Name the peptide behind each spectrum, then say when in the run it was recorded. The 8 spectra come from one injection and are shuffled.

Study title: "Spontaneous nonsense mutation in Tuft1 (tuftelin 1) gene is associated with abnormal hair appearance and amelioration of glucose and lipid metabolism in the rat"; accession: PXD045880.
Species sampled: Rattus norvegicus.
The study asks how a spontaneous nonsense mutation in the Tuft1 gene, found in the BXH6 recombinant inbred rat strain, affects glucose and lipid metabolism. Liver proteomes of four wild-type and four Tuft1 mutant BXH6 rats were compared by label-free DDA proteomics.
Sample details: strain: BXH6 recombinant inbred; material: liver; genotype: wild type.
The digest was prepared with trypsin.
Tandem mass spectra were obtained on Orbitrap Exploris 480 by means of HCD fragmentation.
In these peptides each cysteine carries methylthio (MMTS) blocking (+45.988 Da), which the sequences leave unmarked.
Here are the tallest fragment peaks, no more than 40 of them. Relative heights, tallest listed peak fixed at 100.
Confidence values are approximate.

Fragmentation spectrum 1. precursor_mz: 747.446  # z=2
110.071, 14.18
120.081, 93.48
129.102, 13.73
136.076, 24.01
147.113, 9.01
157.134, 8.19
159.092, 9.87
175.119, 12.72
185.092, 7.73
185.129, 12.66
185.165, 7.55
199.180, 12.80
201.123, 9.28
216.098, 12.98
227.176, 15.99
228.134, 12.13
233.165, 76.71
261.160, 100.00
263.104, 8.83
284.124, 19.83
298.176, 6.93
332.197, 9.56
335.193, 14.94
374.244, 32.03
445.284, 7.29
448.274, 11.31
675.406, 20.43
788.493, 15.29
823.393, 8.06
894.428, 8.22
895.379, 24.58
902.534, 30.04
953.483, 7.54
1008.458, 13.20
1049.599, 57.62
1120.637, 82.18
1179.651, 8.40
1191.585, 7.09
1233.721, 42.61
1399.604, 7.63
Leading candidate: FLIAFNINLLSTK - firm
Matched peaks:
110.071, 14.18 <unknown>
120.081, 93.48 <immonium F>
129.102, 13.73 <y1-H2O>
136.076, 24.01 <unknown>
147.113, 9.01 <y1>
157.134, 8.19 <int(IA-CO)>
159.092, 9.87 <unknown>
175.119, 12.72 <unknown>
185.092, 7.73 <unknown>
185.129, 12.66 <int(IA)>
185.165, 7.55 <unknown>
199.180, 12.80 <int(LI-CO)>
201.123, 9.28 <int(LS)>
216.098, 12.98 <unknown>
227.176, 15.99 <int(LI)>
228.134, 12.13 <int(NI)>
233.165, 76.71 <a2>
261.160, 100.00 <b2>
263.104, 8.83 <unknown>
284.124, 19.83 <unknown>
298.176, 6.93 <unknown>
332.197, 9.56 <int(IAF)>
335.193, 14.94 <y3>
374.244, 32.03 <b3>
445.284, 7.29 <b4>
448.274, 11.31 <y4>
675.406, 20.43 <y6>
788.493, 15.29 <y7>
823.393, 8.06 <unknown>
894.428, 8.22 <unknown>
895.379, 24.58 <unknown>
902.534, 30.04 <y8>
953.483, 7.54 <unknown>
1008.458, 13.20 <unknown>
1049.599, 57.62 <y9>
1120.637, 82.18 <y10>
1179.651, 8.40 <unknown>
1191.585, 7.09 <unknown>
1233.721, 42.61 <y11>
1399.604, 7.63 <unknown>
tR = 125.3 min

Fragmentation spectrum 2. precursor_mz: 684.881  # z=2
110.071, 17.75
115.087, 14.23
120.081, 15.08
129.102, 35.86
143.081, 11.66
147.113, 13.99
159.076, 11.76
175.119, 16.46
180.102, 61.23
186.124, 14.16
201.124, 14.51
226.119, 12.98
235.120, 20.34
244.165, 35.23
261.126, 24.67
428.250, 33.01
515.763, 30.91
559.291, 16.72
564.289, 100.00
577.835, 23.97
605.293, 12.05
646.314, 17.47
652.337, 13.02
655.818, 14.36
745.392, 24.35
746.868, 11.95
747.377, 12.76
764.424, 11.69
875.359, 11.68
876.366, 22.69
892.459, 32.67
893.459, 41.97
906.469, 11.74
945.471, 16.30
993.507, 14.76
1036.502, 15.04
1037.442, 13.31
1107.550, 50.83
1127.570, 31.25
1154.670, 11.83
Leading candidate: KLPHELCTLIR - firm
Matched peaks:
110.071, 17.75 <immonium H>
115.087, 14.23 <unknown>
120.081, 15.08 <unknown>
129.102, 35.86 <unknown>
143.081, 11.66 <unknown>
147.113, 13.99 <unknown>
159.076, 11.76 <unknown>
175.119, 16.46 <y1>
180.102, 61.23 <unknown>
186.124, 14.16 <unknown>
201.124, 14.51 <unknown>
226.119, 12.98 <unknown>
235.120, 20.34 <unknown>
244.165, 35.23 <unknown>
261.126, 24.67 <unknown>
428.250, 33.01 <unknown>
515.763, 30.91 <y8 2+>
559.291, 16.72 <unknown>
564.289, 100.00 <y9 2+>
577.835, 23.97 <unknown>
605.293, 12.05 <unknown>
646.314, 17.47 <unknown>
652.337, 13.02 <unknown>
655.818, 14.36 <unknown>
745.392, 24.35 <unknown>
746.868, 11.95 <unknown>
747.377, 12.76 <unknown>
764.424, 11.69 <y6>
875.359, 11.68 <unknown>
876.366, 22.69 <unknown>
892.459, 32.67 <unknown>
893.459, 41.97 <y7>
906.469, 11.74 <unknown>
945.471, 16.30 <unknown>
993.507, 14.76 <unknown>
1036.502, 15.04 <unknown>
1037.442, 13.31 <unknown>
1107.550, 50.83 <unknown>
1127.570, 31.25 <y9>
1154.670, 11.83 <unknown>
Looks chimeric with: IM(ox)NTFSVMPSPK (2+), giving 147.113 [y1] | 244.165 [y2] | 261.126 [b2] | 428.250 [y4] | 559.291 [y5] | 745.392 [y7] | 892.459 [y8] | 993.507 [y9] | 1107.550 [y10]
tR = 65.4 min

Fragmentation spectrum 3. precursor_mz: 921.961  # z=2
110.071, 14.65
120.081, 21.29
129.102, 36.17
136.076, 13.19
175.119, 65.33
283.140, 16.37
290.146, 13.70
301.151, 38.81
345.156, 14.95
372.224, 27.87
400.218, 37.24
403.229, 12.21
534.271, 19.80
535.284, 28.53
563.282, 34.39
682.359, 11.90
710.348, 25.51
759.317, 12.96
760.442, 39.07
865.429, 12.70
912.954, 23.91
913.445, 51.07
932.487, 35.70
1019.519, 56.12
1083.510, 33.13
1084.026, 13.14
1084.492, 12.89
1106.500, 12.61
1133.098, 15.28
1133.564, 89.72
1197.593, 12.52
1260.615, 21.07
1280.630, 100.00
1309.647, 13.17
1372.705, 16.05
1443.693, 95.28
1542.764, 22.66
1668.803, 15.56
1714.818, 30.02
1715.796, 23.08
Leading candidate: KGDVYFNSGDLLMIDR - firm
Matched peaks:
110.071, 14.65 <unknown>
120.081, 21.29 <immonium F>
129.102, 36.17 <unknown>
136.076, 13.19 <immonium Y>
175.119, 65.33 <y1>
283.140, 16.37 <b3-H2O>
290.146, 13.70 <y2>
301.151, 38.81 <b3>
345.156, 14.95 <unknown>
372.224, 27.87 <a4>
400.218, 37.24 <b4>
403.229, 12.21 <y3>
534.271, 19.80 <y4>
535.284, 28.53 <a5>
563.282, 34.39 <b5>
682.359, 11.90 <a6>
710.348, 25.51 <b6>
759.317, 12.96 <unknown>
760.442, 39.07 <y6>
865.429, 12.70 <unknown>
912.954, 23.91 <p-H2O 2+>
913.445, 51.07 <p-NH3 2+>
932.487, 35.70 <y8>
1019.519, 56.12 <y9>
1083.510, 33.13 <unknown>
1084.026, 13.14 <unknown>
1084.492, 12.89 <unknown>
1106.500, 12.61 <unknown>
1133.098, 15.28 <unknown>
1133.564, 89.72 <y10>
1197.593, 12.52 <unknown>
1260.615, 21.07 <unknown>
1280.630, 100.00 <y11>
1309.647, 13.17 <b12>
1372.705, 16.05 <unknown>
1443.693, 95.28 <y12>
1542.764, 22.66 <y13>
1668.803, 15.56 <b15>
1714.818, 30.02 <y15>
1715.796, 23.08 <unknown>
tR = 86.8 min

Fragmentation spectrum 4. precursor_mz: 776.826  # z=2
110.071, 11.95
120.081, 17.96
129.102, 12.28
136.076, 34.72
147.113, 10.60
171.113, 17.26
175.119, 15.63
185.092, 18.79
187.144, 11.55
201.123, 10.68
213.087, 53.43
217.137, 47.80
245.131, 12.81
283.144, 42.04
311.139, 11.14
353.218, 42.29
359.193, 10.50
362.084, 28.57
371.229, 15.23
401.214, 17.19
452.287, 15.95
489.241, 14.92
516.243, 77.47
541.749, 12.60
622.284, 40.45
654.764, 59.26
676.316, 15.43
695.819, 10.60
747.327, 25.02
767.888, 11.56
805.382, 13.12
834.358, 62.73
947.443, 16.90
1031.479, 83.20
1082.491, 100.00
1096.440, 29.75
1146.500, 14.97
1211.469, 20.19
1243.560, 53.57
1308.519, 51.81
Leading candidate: MLPDCLSAEDEQR - firm
Matched peaks:
110.071, 11.95 <unknown>
120.081, 17.96 <unknown>
129.102, 12.28 <unknown>
136.076, 34.72 <unknown>
147.113, 10.60 <unknown>
171.113, 17.26 <unknown>
175.119, 15.63 <y1>
185.092, 18.79 <unknown>
187.144, 11.55 <unknown>
201.123, 10.68 <unknown>
213.087, 53.43 <unknown>
217.137, 47.80 <a2>
245.131, 12.81 <b2>
283.144, 42.04 <unknown>
311.139, 11.14 <unknown>
353.218, 42.29 <unknown>
359.193, 10.50 <unknown>
362.084, 28.57 <int(PDC)>
371.229, 15.23 <unknown>
401.214, 17.19 <unknown>
452.287, 15.95 <unknown>
489.241, 14.92 <unknown>
516.243, 77.47 <unknown>
541.749, 12.60 <unknown>
622.284, 40.45 <unknown>
654.764, 59.26 <y11 2+>
676.316, 15.43 <unknown>
695.819, 10.60 <unknown>
747.327, 25.02 <y6>
767.888, 11.56 <unknown>
805.382, 13.12 <unknown>
834.358, 62.73 <y7>
947.443, 16.90 <y8>
1031.479, 83.20 <unknown>
1082.491, 100.00 <unknown>
1096.440, 29.75 <y9>
1146.500, 14.97 <unknown>
1211.469, 20.19 <y10>
1243.560, 53.57 <unknown>
1308.519, 51.81 <y11>
tR = 78.8 min

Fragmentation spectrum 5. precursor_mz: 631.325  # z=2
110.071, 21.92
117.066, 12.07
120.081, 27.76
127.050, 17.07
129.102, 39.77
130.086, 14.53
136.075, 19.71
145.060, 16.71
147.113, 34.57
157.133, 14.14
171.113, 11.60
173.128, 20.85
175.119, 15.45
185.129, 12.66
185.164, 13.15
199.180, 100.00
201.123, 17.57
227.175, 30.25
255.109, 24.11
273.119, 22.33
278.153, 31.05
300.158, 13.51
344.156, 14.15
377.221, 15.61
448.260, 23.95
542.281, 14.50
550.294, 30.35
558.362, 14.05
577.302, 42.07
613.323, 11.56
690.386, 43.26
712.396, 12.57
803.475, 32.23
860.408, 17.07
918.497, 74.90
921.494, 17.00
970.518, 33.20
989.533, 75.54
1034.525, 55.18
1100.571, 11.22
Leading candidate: GSQADLIEAVMK - firm
Matched peaks:
110.071, 21.92 <unknown>
117.066, 12.07 <a2>
120.081, 27.76 <unknown>
127.050, 17.07 <b2-H2O>
129.102, 39.77 <y1-H2O>
130.086, 14.53 <y1-NH3>
136.075, 19.71 <unknown>
145.060, 16.71 <b2>
147.113, 34.57 <y1>
157.133, 14.14 <unknown>
171.113, 11.60 <int(AV)>
173.128, 20.85 <unknown>
175.119, 15.45 <unknown>
185.129, 12.66 <unknown>
185.164, 13.15 <unknown>
199.180, 100.00 <int(LI-CO)>
201.123, 17.57 <unknown>
227.175, 30.25 <int(LI)>
255.109, 24.11 <b3-H2O>
273.119, 22.33 <b3>
278.153, 31.05 <y2>
300.158, 13.51 <int(ADL)>
344.156, 14.15 <b4>
377.221, 15.61 <y3>
448.260, 23.95 <y4>
542.281, 14.50 <unknown>
550.294, 30.35 <y10-H2O 2+>
558.362, 14.05 <unknown>
577.302, 42.07 <y5>
613.323, 11.56 <unknown>
690.386, 43.26 <y6>
712.396, 12.57 <unknown>
803.475, 32.23 <y7>
860.408, 17.07 <unknown>
918.497, 74.90 <y8>
921.494, 17.00 <unknown>
970.518, 33.20 <unknown>
989.533, 75.54 <y9>
1034.525, 55.18 <unknown>
1100.571, 11.22 <y10-NH3>
tR = 82.2 min

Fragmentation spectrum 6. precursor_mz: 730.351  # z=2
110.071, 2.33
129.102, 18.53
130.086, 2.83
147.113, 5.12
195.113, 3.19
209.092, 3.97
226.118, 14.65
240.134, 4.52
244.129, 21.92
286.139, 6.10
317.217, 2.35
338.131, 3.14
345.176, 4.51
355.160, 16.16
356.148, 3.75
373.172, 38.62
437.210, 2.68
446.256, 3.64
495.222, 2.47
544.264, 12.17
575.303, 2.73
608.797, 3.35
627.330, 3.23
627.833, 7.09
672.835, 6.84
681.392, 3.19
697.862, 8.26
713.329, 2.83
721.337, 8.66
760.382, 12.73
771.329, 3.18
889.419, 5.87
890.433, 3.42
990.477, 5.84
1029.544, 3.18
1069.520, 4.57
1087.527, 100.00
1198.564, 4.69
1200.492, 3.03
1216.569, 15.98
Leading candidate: DKEPTEGQEEGLK - firm
Matched peaks:
110.071, 2.33 <unknown>
129.102, 18.53 <y1-H2O>
130.086, 2.83 <y1-NH3>
147.113, 5.12 <y1>
195.113, 3.19 <unknown>
209.092, 3.97 <unknown>
226.118, 14.65 <b2-H2O>
240.134, 4.52 <unknown>
244.129, 21.92 <b2>
286.139, 6.10 <unknown>
317.217, 2.35 <y3>
338.131, 3.14 <unknown>
345.176, 4.51 <a3>
355.160, 16.16 <b3-H2O>
356.148, 3.75 <b3-NH3>
373.172, 38.62 <b3>
437.210, 2.68 <unknown>
446.256, 3.64 <y4>
495.222, 2.47 <unknown>
544.264, 12.17 <y10 2+>
575.303, 2.73 <y5>
608.797, 3.35 <unknown>
627.330, 3.23 <unknown>
627.833, 7.09 <unknown>
672.835, 6.84 <y12 2+>
681.392, 3.19 <unknown>
697.862, 8.26 <unknown>
713.329, 2.83 <unknown>
721.337, 8.66 <p-H2O 2+>
760.382, 12.73 <y7>
771.329, 3.18 <unknown>
889.419, 5.87 <y8>
890.433, 3.42 <unknown>
990.477, 5.84 <y9>
1029.544, 3.18 <unknown>
1069.520, 4.57 <y10-H2O>
1087.527, 100.00 <y10>
1198.564, 4.69 <y11-H2O>
1200.492, 3.03 <b11>
1216.569, 15.98 <y11>
tR = 23.5 min

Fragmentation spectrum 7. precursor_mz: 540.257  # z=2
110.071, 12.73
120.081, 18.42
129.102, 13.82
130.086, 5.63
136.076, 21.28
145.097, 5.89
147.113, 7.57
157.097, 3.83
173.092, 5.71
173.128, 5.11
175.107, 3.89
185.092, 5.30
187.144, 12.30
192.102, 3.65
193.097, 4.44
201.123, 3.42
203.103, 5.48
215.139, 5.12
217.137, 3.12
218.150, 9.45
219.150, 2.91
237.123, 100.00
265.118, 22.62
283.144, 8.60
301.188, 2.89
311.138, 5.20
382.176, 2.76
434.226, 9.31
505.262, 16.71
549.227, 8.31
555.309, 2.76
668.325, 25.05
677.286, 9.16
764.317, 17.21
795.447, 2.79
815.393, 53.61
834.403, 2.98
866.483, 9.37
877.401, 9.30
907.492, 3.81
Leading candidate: TYFYASEAK - firm
Matched peaks:
110.071, 12.73 <unknown>
120.081, 18.42 <immonium F>
129.102, 13.82 <y1-H2O>
130.086, 5.63 <y1-NH3>
136.076, 21.28 <immonium Y>
145.097, 5.89 <unknown>
147.113, 7.57 <y1>
157.097, 3.83 <unknown>
173.092, 5.71 <unknown>
173.128, 5.11 <unknown>
175.107, 3.89 <unknown>
185.092, 5.30 <unknown>
187.144, 12.30 <unknown>
192.102, 3.65 <unknown>
193.097, 4.44 <unknown>
201.123, 3.42 <y2-NH3>
203.103, 5.48 <unknown>
215.139, 5.12 <unknown>
217.137, 3.12 <unknown>
218.150, 9.45 <y2>
219.150, 2.91 <unknown>
237.123, 100.00 <a2>
265.118, 22.62 <b2>
283.144, 8.60 <int(YF-CO)>
301.188, 2.89 <unknown>
311.138, 5.20 <int(YF)>
382.176, 2.76 <int(FYA)>
434.226, 9.31 <y4>
505.262, 16.71 <y5>
549.227, 8.31 <unknown>
555.309, 2.76 <unknown>
668.325, 25.05 <y6>
677.286, 9.16 <unknown>
764.317, 17.21 <unknown>
795.447, 2.79 <unknown>
815.393, 53.61 <y7>
834.403, 2.98 <unknown>
866.483, 9.37 <unknown>
877.401, 9.30 <unknown>
907.492, 3.81 <unknown>
tR = 40.4 min

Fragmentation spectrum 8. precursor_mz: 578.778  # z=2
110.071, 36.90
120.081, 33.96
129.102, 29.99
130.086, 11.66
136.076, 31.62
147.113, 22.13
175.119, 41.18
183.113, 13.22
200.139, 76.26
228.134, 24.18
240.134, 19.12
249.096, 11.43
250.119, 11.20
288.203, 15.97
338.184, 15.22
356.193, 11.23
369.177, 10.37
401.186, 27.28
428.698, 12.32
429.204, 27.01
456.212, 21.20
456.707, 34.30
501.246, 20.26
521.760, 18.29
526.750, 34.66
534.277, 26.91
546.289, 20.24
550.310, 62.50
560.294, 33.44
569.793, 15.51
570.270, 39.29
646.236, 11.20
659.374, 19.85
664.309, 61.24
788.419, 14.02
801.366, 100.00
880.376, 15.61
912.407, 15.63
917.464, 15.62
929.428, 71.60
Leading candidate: NLQHYYYR - good
Matched peaks:
110.071, 36.90 <immonium H>
120.081, 33.96 <unknown>
129.102, 29.99 <unknown>
130.086, 11.66 <unknown>
136.076, 31.62 <immonium Y>
147.113, 22.13 <unknown>
175.119, 41.18 <y1>
183.113, 13.22 <unknown>
200.139, 76.26 <a2>
228.134, 24.18 <b2>
240.134, 19.12 <unknown>
249.096, 11.43 <unknown>
250.119, 11.20 <unknown>
288.203, 15.97 <unknown>
338.184, 15.22 <y2>
356.193, 11.23 <b3>
369.177, 10.37 <unknown>
401.186, 27.28 <y5 2+>
428.698, 12.32 <unknown>
429.204, 27.01 <unknown>
456.212, 21.20 <unknown>
456.707, 34.30 <y6-NH3 2+>
501.246, 20.26 <y3>
521.760, 18.29 <y7 2+>
526.750, 34.66 <unknown>
534.277, 26.91 <unknown>
546.289, 20.24 <unknown>
550.310, 62.50 <unknown>
560.294, 33.44 <unknown>
569.793, 15.51 <unknown>
570.270, 39.29 <p-NH3 2+>
646.236, 11.20 <unknown>
659.374, 19.85 <unknown>
664.309, 61.24 <y4>
788.419, 14.02 <unknown>
801.366, 100.00 <y5>
880.376, 15.61 <unknown>
912.407, 15.63 <y6-NH3>
917.464, 15.62 <unknown>
929.428, 71.60 <y6>
tR = 29.6 min